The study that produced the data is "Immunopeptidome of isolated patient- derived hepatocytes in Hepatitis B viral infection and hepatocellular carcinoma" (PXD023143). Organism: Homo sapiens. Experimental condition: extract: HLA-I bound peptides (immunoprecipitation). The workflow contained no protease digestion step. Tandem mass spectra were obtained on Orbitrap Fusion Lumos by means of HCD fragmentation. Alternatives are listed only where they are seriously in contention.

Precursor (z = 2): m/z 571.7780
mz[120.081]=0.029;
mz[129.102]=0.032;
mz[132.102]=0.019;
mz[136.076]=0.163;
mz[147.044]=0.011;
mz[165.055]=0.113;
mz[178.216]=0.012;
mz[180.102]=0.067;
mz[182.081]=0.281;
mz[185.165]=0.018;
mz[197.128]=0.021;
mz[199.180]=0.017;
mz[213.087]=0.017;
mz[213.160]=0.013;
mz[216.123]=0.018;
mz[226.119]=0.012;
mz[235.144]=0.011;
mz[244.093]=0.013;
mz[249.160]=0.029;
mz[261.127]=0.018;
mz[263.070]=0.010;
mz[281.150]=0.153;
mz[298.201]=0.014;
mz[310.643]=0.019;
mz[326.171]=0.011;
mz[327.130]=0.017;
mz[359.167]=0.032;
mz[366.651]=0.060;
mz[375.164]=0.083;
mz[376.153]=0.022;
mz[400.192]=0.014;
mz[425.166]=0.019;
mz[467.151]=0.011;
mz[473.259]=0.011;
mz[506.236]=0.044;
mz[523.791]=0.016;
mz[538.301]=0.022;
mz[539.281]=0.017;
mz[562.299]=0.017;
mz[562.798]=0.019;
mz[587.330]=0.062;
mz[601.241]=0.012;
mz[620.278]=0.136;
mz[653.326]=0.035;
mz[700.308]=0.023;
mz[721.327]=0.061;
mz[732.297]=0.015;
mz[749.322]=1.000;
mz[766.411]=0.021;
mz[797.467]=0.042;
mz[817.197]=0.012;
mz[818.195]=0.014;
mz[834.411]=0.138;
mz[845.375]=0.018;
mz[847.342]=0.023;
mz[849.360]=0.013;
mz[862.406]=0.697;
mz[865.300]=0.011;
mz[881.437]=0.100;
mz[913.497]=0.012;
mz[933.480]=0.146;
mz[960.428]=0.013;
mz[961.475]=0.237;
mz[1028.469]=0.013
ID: RSDFNEIVY (confidence 99%)
Formula: C51H75N13O17
Theoretical neutral mass: 1141.5404 Da
Mass error: +0.9 ppm
Share of listed intensity explained: 77%
Bond coverage: 6 of 8
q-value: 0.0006
Species: Homo sapiens
Neutral mass: 1141.541 Da
Order not fixed by the main ion series: R1-D3
Fragment annotation: F immonium = 120.081; Y immonium = 136.076; y1 = 182.081; IV-CO internal = 185.165; IV internal = 213.160; NE internal = 244.093; y2 = 281.150; b5 2+ = 310.643; b3 = 359.167; b6-NH3 2+ = 366.651; b6 2+ = 375.164; b4 = 506.236; b5 = 620.278; a6 = 721.327; b6-NH3 = 732.297; b6 = 749.322; a7 = 834.411; b7-NH3 = 845.375; b7 = 862.406; a8 = 933.480; b8 = 961.475